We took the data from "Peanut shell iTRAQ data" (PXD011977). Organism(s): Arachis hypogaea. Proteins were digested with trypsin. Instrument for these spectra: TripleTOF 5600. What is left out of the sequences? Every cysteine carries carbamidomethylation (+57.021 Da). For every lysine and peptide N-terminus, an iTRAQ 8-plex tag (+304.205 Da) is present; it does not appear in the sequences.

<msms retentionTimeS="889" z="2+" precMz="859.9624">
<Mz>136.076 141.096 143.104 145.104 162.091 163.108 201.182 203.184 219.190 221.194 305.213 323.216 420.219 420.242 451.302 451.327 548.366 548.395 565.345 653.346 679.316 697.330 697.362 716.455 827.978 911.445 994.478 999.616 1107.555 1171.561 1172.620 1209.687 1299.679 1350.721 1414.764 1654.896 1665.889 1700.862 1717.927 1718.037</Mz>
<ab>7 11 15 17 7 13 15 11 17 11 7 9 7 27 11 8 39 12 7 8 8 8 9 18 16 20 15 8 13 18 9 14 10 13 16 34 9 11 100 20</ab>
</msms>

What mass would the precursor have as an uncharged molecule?
It comes to 1717.910 Da, via (m/z − 1.00728) × 2.

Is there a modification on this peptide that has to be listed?
Yes. To be listed: oxidation on M6.

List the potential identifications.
{"DYNVDM(ox)IPK": "almost certain, 99%"}

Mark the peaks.
y2 548.366
b1 420.242
b5 911.445
b7 1171.561
b6-64 994.478
y8 1299.679
y1 451.327
imm. Y 136.076
tag ion 305.213

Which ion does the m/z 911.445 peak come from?
That peak, m/z 911.445, is b5: the first 5 residues (DYNVD), charge 1+.

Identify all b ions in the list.
b1, b5 and b7.

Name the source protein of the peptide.
Guanosine nucleotide diphosphate dissociation inhibitor (Ahy_A03g010704, A0A445DN92), residues 83 to 91 (shared; other genes: 1).